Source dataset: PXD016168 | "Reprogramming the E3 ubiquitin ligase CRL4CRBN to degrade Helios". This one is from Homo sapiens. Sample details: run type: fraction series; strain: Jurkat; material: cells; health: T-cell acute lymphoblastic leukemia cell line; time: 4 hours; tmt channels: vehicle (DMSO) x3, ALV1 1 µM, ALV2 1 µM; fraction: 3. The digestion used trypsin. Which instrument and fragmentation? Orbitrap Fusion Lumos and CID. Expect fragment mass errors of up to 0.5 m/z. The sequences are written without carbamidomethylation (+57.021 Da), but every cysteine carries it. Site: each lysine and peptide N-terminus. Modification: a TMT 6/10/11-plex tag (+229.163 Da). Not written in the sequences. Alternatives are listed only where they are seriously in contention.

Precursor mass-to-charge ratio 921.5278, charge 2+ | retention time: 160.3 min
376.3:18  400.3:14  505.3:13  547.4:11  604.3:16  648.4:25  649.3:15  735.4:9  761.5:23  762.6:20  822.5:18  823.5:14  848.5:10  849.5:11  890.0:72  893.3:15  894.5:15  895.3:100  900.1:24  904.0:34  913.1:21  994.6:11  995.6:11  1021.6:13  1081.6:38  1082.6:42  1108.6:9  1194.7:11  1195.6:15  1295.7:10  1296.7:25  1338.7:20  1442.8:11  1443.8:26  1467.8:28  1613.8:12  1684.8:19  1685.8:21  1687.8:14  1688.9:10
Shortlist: {"GIFTISTASMVEK": "99%"}
Formula: C77[13C]8H142N16[15N]2O24S
Monoisotopic mass: 1841.0374 Da
Bond coverage: 11 of 12
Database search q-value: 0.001
Protein match: Heat shock protein 105 kDa (HSPH1, Q92598)
Position in protein: 488-500
Cleavage: one end was not made by the enzyme
Labelled peaks: 376.3 y1 | 400.3 b2 | 505.3 y2 | 547.4 b3 | 604.3 y3 | 648.4 b4 | 735.4 y4 | 761.5 b5 | 822.5 y5 | 848.5 b6 | 893.3 y6 | 994.6 y7 | 1081.6 y8 | 1194.7 y9 | 1295.7 y10 | 1442.8 y11